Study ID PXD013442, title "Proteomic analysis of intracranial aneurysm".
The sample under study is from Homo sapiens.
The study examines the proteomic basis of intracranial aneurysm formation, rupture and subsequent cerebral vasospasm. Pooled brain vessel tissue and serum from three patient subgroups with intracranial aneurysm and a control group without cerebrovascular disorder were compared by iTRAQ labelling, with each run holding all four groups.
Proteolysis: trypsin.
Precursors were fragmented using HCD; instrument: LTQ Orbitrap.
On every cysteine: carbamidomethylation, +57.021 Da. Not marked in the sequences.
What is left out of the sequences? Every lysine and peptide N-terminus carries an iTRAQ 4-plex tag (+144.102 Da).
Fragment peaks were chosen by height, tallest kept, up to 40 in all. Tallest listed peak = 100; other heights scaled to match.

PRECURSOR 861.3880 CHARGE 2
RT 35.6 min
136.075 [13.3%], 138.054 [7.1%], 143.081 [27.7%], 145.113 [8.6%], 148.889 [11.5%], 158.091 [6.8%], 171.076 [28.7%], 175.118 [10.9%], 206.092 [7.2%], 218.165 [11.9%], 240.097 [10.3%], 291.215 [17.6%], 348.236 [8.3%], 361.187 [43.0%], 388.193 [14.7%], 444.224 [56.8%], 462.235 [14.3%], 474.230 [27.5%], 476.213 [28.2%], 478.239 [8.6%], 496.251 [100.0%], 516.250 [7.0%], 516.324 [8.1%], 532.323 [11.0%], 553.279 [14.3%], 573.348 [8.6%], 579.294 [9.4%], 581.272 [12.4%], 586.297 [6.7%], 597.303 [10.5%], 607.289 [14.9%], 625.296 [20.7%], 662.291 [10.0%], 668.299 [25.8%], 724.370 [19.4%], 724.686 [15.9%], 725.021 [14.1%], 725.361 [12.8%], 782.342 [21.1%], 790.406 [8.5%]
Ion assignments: y1 +R at 175.12, y4 +GTY at 496.25, y6 +GD at 668.30, y7 +N at 782.34, b2 +TD at 361.19, b3 +T at 462.24, b4 +Y at 625.30, b5 +V at 724.37, y1-NH3 at 158.09, y4-H2O at 478.24, b3-H2O at 444.22, b4-H2O at 607.29, a1 at 218.17, a4 at 597.30, Y immonium at 136.08
Candidate peptides: {"TDTYVTDNGDGTYR": 0.99}
PTMs: only the fixed ones
Share of listed intensity explained: 53%
Bonds covered: 8 of 13
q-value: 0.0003
From protein: Filamin-C (FLNC, Q14315)
Taxon: Homo sapiens
Order not shown by the fragments: T1-D2, T6-D7, G9-D10, G11-Y13